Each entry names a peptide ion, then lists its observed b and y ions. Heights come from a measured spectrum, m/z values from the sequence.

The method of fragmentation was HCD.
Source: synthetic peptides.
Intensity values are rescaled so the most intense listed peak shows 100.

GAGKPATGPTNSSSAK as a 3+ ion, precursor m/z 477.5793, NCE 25
mz[129.066]=30 b2+
mz[396.198]=100 y8++
mz[424.709]=25 y9++
mz[479.246]=8 y5+
mz[482.272]=7 b6+
mz[559.278]=34 y12++
mz[583.320]=30 b7+
mz[593.289]=45 y6+
mz[623.325]=10 y13++
mz[640.341]=66 b8+
mz[651.836]=60 y14++
mz[694.337]=26 y7+
mz[791.389]=27 y8+
mz[848.411]=13 y9+

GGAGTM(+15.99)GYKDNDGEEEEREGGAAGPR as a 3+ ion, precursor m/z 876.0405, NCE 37
mz[115.050]=2 b2+
mz[175.119]=6 y1+
mz[186.087]=8 b3+
mz[243.109]=7 b4+
mz[272.172]=4 y2+
mz[329.193]=5 y3+
mz[344.156]=5 b5+
mz[400.230]=4 y4+
mz[435.731]=11 y9++
mz[471.267]=2 y5+
mz[500.252]=23 y10++
mz[528.289]=3 y6+
mz[564.773]=12 y11++
mz[585.310]=16 y7+
mz[629.295]=20 y12++
mz[693.816]=3 y13++
mz[714.353]=13 y8+
mz[722.327]=100 y14++
mz[779.840]=9 y15++
mz[836.862]=50 y16++
mz[894.375]=50 y17++
mz[954.399]=1 b10+
mz[958.422]=42 y18++
mz[1039.954]=14 y19++
mz[1068.465]=42 y20++
mz[1141.983]=2 y21++
mz[1192.506]=1 y22++
mz[1443.646]=3 y14+

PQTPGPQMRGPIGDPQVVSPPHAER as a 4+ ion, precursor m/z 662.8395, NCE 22
mz[175.119]=8 y1+
mz[226.119]=63 b2+
mz[327.166]=51 b3+
mz[353.685]=56 y6++
mz[397.201]=37 y7++
mz[446.735]=26 y8++
mz[496.270]=16 y9++
mz[578.293]=6 b6+
mz[608.825]=50 y11++
mz[609.310]=45 y5+
mz[630.830]=20 b12++
mz[648.335]=50 y18+++
mz[666.339]=12 y12++
mz[706.352]=83 b7+
mz[706.363]=83 y6+
mz[716.854]=100 b14++
mz[742.380]=11 y21+++
mz[765.380]=13 b15++
mz[774.731]=64 y22+++
mz[782.399]=6 b23+++
mz[793.395]=89 y7+
mz[808.413]=57 y23+++
mz[829.409]=94 b16++
mz[878.944]=39 b17++
mz[892.464]=46 y8+
mz[928.478]=10 b18++
mz[971.994]=8 b19++
mz[971.999]=8 y18++
mz[991.532]=13 y9+

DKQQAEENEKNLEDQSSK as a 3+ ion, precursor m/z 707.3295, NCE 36
mz[147.113]=40 y1+
mz[234.145]=62 y2+
mz[244.129]=71 b2+
mz[321.177]=73 y3+
mz[372.188]=70 b3+
mz[449.235]=63 y4+
mz[472.209]=7 b8++
mz[500.246]=13 b4+
mz[524.767]=15 y9++
mz[564.262]=77 y5+
mz[571.283]=11 b5+
mz[589.288]=5 y10++
mz[600.778]=2 b10++
mz[646.310]=8 y11++
mz[657.800]=7 b11++
mz[693.305]=79 y6+
mz[700.326]=14 b6+
mz[710.831]=12 y12++
mz[714.342]=3 b12++
mz[775.352]=12 y13++
mz[778.863]=4 b13++
mz[806.389]=67 y7+
mz[810.871]=25 y14++
mz[829.369]=13 b7+
mz[836.376]=8 b14++
mz[874.900]=10 y15++
mz[920.432]=100 y8+
mz[938.930]=4 y16++
mz[943.412]=8 b8+
mz[987.438]=2 b17++
mz[1048.527]=33 y9+
mz[1072.454]=9 b9+
mz[1177.570]=12 y10+
mz[1291.612]=11 y11+
mz[1420.655]=6 y12+
mz[1549.698]=3 y13+
mz[1620.735]=5 y14+

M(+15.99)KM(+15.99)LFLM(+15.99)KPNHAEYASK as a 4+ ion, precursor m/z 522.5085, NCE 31
mz[147.113]=52 y1+
mz[234.145]=55 y2+
mz[268.632]=5 b4++
mz[276.138]=47 b2+
mz[305.182]=25 y3+
mz[334.666]=7 y6++
mz[342.166]=15 b5++
mz[403.196]=28 y7++
mz[423.173]=24 b3+
mz[431.208]=12 y11+++
mz[460.217]=13 y8++
mz[468.245]=56 y4+
mz[468.903]=24 y12+++
mz[473.903]=15 b11+++
mz[497.582]=10 b12+++
mz[508.743]=100 y9++
mz[517.926]=9 y13+++
mz[536.257]=69 b4+
mz[540.596]=25 b13+++
mz[555.620]=10 y14+++
mz[572.791]=73 y10++
mz[594.951]=9 b14+++
mz[597.288]=100 y5+
mz[604.632]=16 y15+++
mz[618.630]=7 b15+++
mz[641.821]=11 b10++
mz[646.309]=87 y11++
mz[668.325]=68 y6+
mz[683.326]=71 b5+
mz[702.851]=84 y12++
mz[710.351]=13 b11++
mz[776.385]=25 y13++
mz[796.410]=13 b6+
mz[805.384]=15 y7+
mz[810.391]=10 b13++
mz[919.427]=5 y8+
mz[1016.480]=53 y9+

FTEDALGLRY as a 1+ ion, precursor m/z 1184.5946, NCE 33
mz[249.123]=2 b2+
mz[338.182]=3 y2+
mz[378.166]=1 b3+
mz[451.266]=2 y3+
mz[493.193]=6 b4+
mz[508.288]=4 y4+
mz[564.230]=7 b5+
mz[621.372]=4 y5+
mz[677.314]=3 b6+
mz[692.409]=100 y6+
mz[734.336]=5 b7+
mz[807.436]=17 y7+
mz[847.420]=2 b8+
mz[936.479]=2 y8+
mz[1003.521]=12 b9+
mz[1037.526]=1 y9+

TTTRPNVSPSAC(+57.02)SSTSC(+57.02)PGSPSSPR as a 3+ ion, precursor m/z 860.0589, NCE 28
mz[272.172]=10 y2+
mz[392.701]=25 y8++
mz[460.251]=7 b4+
mz[472.716]=8 y9++
mz[477.754]=6 b9++
mz[543.289]=44 y5+
mz[556.788]=5 b11++
mz[630.321]=7 y6+
mz[636.804]=7 b12++
mz[687.342]=10 y7+
mz[723.836]=4 b14++
mz[770.416]=21 b7+
mz[774.360]=6 b15++
mz[784.395]=100 y8+
mz[817.876]=4 b16++
mz[857.448]=40 b8+
mz[861.365]=17 y17++
mz[897.891]=8 b17++
mz[904.881]=5 y18++
mz[944.425]=24 y9+
mz[1018.444]=7 b20++
mz[1031.458]=26 y10+
mz[1041.532]=7 b10+
mz[1112.569]=18 b11+
mz[1132.505]=19 y11+
mz[1219.537]=12 y12+
mz[1272.600]=9 b12+
mz[1306.569]=12 y13+
mz[1359.632]=6 b13+
mz[1446.664]=5 b14+
mz[1547.712]=4 b15+

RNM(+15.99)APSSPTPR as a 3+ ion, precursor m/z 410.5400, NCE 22
mz[209.597]=44 b3++
mz[235.640]=52 y4++
mz[245.116]=25 b4++
mz[272.172]=9 y2+
mz[279.156]=11 y5++
mz[293.642]=12 b5++
mz[371.198]=27 y7++
mz[418.187]=46 b3+
mz[470.272]=85 y4+
mz[489.224]=100 b4+
mz[557.304]=21 y5+
mz[644.336]=29 y6+
mz[673.309]=15 b6+
mz[741.389]=25 y7+
mz[760.341]=21 b7+